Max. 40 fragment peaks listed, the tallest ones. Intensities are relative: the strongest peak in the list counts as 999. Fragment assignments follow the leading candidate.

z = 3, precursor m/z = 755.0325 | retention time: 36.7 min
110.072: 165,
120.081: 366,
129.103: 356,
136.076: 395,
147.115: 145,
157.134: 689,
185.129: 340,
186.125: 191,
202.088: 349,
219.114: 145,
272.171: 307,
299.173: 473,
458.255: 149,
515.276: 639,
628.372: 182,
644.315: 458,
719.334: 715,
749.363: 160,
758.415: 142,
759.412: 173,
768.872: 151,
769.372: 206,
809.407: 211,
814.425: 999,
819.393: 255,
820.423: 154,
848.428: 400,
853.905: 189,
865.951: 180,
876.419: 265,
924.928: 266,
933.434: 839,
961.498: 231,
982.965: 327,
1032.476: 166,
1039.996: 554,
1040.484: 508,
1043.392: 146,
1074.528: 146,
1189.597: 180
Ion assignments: {"immonium F": 120.081, "a2": 157.134, "b2": 185.129, "y2": 272.171, "b3": 299.173, "y3": 458.255, "y4": 515.276, "y5": 644.315, "y12^2+": 719.334, "parent-17^3+": 749.363, "y13^2+": 768.872, "y13^2+ isotope": 769.372, "b8-17": 809.407, "y7": 814.425, "y14^2+": 819.393, "y15^2+": 876.419, "y16-17^2+": 924.928, "y16^2+": 933.434, "y8": 961.498, "y17^2+": 982.965, "y18^2+": 1039.996, "b10": 1074.528, "y10": 1189.597}
Candidate: ALNVNNTVPENNFGLEGWPR with a sodium ion in place of a proton (+21.982 Da); the site is not settled
Probability correct: 90%
Other contenders: none in contention
Source protein: EF-hand domain-containing protein (C3Y92_17235, A0A4P6HNR4)

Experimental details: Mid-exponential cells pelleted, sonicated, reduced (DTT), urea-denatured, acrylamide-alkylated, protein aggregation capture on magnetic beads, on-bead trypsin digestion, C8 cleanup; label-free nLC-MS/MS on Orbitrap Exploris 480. Experimental condition: material: cells; genotype: wild type; treatment: electron donor: methanol; dose: 20 mM; medium: sulfate basal medium with cobalt and vitamin B12; time: mid-exponential phase. The digest was prepared with trypsin. Instrument: Orbitrap Exploris 480, HCD.